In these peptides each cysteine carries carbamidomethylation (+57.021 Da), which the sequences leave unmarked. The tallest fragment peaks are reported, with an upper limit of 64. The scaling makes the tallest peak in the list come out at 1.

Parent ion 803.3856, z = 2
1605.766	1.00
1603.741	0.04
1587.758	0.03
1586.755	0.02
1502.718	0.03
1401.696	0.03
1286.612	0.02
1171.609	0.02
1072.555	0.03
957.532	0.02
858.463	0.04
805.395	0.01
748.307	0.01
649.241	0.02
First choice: GFDDVDVTEDKPIR [90%]
Source protein: SAM-dependent MTase RsmB/NOP-type domain-containing protein (PDIGIT_LOCUS9622, A0A9W4UIV8)
Residues: 545-558
Organism: Periconia digitata
Observed mass: 1604.757 Da
Order not shown by the fragments: G1-F2, T8-R14
Assigned peaks: y7 858.463, y8 957.532, y9 1072.555, y10 1171.609, y12 1401.696, b6 649.241, b7 748.307, p 1605.766

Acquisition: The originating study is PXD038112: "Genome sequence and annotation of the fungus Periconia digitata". The sample was obtained from Periconia digitata. Conditions of this sample: strain: Y3 (CNCM I-4278); material: mycelium. The protein sample was treated with trypsin for digestion. MS/MS acquired on timsTOF Pro.